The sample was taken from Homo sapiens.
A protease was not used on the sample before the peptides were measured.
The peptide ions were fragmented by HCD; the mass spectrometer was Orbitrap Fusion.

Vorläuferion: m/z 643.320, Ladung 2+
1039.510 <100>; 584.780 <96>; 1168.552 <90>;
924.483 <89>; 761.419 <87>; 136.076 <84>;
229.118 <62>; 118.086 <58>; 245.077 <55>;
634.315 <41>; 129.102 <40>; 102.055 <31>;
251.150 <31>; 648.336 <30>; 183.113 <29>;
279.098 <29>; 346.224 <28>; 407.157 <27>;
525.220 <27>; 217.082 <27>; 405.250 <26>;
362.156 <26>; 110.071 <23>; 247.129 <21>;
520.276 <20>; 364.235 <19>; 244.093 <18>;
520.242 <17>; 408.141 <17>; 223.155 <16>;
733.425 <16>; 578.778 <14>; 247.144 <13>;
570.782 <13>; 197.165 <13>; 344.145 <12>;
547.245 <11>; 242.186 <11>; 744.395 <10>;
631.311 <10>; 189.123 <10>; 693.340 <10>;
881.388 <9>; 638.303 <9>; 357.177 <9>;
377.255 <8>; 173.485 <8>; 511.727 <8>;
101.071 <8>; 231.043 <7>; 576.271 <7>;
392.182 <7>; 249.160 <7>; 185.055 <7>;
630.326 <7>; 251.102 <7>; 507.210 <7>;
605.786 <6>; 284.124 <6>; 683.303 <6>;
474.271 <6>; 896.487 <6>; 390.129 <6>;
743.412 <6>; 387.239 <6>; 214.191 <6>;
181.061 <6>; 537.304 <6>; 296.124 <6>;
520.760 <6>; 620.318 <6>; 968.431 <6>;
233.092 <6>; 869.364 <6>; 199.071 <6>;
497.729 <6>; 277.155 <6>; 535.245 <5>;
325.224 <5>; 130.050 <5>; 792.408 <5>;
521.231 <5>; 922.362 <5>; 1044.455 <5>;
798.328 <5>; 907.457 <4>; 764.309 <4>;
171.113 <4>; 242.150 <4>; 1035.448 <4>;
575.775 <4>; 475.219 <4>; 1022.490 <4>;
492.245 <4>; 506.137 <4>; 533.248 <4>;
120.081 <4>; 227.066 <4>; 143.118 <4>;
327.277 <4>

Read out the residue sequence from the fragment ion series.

The 2+ precursor ion, m/z 643.320, has neutral mass 1284.625 Da.

y series, C-terminal residue first, counted from water plus a proton (19.018):
y1 118.086: +99.068 = V
y2 247.129: +129.043 = E
y3 362.156: +115.027 = D
y4 525.220: +163.064 = Y
y5 638.303: +113.083 = L/I
y7 881.388: +243.085 = a gap consistent with D + Q, or E + N, or G + W
y8 1044.455: +163.067 = Y
How far from the last y ion to MH+? 241.18 = a gap consistent with K + L/I

The b series is read from the N-terminus and starts from a proton (1.007):
b2 242.186: +241.179 = a gap consistent with K + L/I
b3 405.250: +163.064 = Y
b4 520.276: +115.026 = D
b5 648.336: +128.060 = Q
b6 761.419: +113.083 = L/I
b7 924.483: +163.064 = Y
b8 1039.510: +115.027 = D
b9 1168.552: +129.042 = E
(MH+ - H2O) less the final b ion: 99.07 = V

Putting the steps together: [gap 241.179]YDQLYDEV. This is not a full sequence. L is written for L/I.

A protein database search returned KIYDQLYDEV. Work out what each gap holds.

- KI: calculated 241.179, observed 241.179
Calculated mass 1284.624 Da; observed 1284.625 Da.

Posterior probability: 99%
Peak labels: {"1039.510": "b8", "584.780": "b9²⁺", "1168.552": "b9", "924.483": "b7", "761.419": "b6", "136.076": "immonium Y", "229.118": "y2-H2O", "118.086": "y1", "245.077": "internal-DE", "634.315": "precursor-H2O²⁺", "102.055": "immonium E", "648.336": "b5", "279.098": "internal-YD", "407.157": "internal-YDQ", "525.220": "y4", "217.082": "internal-DE-CO", "405.250": "b3", "362.156": "y3", "247.129": "y2", "520.276": "b4", "244.093": "internal-DQ", "520.242": "internal-IYDQ", "408.141": "internal-YDE", "733.425": "a6", "344.145": "y3-H2O", "242.186": "b2", "744.395": "b6-NH3", "631.311": "b5-NH3", "881.388": "y7", "638.303": "y5", "357.177": "internal-DQL", "377.255": "a3", "101.071": "immonium Q", "576.271": "b9-NH3²⁺", "392.182": "internal-IYD", "249.160": "internal-IY-CO", "630.326": "b5-H2O", "251.102": "internal-YD-CO", "507.210": "y4-H2O", "896.487": "a7", "390.129": "internal-YDE-H2O", "743.412": "b6-H2O", "387.239": "b3-H2O", "214.191": "a2", "277.155": "internal-IY", "1044.455": "y8", "907.457": "b7-NH3", "242.150": "internal-QL", "575.775": "b9-H2O²⁺", "1022.490": "b8-NH3", "227.066": "internal-DE-H2O"}